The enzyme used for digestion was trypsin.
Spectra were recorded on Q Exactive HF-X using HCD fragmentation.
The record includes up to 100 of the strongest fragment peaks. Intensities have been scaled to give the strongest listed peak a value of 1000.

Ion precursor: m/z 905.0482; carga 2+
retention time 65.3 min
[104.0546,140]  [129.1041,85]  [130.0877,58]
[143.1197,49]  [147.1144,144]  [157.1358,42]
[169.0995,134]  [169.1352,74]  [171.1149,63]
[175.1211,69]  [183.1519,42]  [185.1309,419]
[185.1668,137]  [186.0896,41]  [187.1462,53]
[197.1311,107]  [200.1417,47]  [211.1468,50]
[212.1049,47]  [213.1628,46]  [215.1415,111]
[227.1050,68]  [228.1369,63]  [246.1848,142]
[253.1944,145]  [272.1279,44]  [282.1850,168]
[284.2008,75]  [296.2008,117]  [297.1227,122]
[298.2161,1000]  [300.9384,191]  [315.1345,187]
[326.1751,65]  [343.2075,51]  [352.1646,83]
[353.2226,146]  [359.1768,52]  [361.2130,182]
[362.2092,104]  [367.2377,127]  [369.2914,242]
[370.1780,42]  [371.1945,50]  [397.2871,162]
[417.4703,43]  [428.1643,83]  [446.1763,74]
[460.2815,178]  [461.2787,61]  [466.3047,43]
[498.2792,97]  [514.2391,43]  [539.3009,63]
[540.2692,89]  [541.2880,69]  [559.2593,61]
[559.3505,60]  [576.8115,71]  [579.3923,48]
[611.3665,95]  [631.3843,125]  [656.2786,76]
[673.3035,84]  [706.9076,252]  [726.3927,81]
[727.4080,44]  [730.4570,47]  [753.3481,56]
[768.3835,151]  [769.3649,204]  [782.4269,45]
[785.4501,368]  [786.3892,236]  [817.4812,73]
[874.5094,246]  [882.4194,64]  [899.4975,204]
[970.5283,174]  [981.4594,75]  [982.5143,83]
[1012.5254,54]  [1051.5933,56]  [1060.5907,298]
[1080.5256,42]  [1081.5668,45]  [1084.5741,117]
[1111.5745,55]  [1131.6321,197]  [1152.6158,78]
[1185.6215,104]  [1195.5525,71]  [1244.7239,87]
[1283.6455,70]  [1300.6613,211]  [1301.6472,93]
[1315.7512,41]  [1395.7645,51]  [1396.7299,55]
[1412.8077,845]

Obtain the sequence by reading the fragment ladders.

Precursor m/z = 905.0482, charge = 2+, neutral mass = 1808.082 Da.

y ions: C-terminus first, starting mass water plus a proton (19.018):
y1 147.1144: +128.0966 = K
y3 362.2092: +215.0948 = a gap (could be N + T, or Q + S, in either order)
y4 461.2787: +99.0695 = V
y6 631.3843: +170.1056 = a gap (could be A + V, or G + L/I, in either order)
y7 730.4570: +99.0727 = V
y8 817.4812: +87.0242 = S
y9 874.5094: +57.0282 = G
y10 1060.5907: +186.0813 = W
y11 1131.6321: +71.0414 = A
y12 1244.7239: +113.0918 = L/I
y13 1315.7512: +71.0273 = A
y14 1412.8077: +97.0565 = P
Last y -> MH+ (whole peptide): 396.28 = an unresolved gap

b ladder, read from the N-terminal end, beginning with a proton (1.007):
b2 185.1309: +184.1236 = a gap (could be A + L/I, in either order)
b3 298.2161: +113.0852 = L/I
b4 397.2871: +99.0710 = V

These steps get as far as [184.1236]LVPALAWGSV[170.1056]V[215.0948]K, leaving the gaps open. L = Leu or Ile.

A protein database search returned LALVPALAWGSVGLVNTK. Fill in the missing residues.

184.1236 = LA (calculated 184.121)
170.1056 = GL (calculated 170.106)
215.0948 = NT (calculated 215.091)
Calculated mass 1808.056 Da; observed 1808.082 Da.

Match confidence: 0.99
Assigned peaks:
- y1, 147.1144
- y3, 362.2092
- y4, 461.2787
- y6, 631.3843
- y7, 730.4570
- y8, 817.4812
- y9, 874.5094
- y10, 1060.5907
- y11, 1131.6321
- y12, 1244.7239
- y13, 1315.7512
- y14, 1412.8077
- y14(2+), 706.9076
- b2, 185.1309
- b3, 298.2161
- b4, 397.2871
- y1-H2O, 129.1041
- y1-NH3, 130.0877
- y14-NH3, 1395.7645
- a2, 157.1358
- a4, 369.2914
- internal PAL, 282.1850
- internal ALV, 284.2008
- internal PALA, 353.2226
- internal PALAW, 539.3009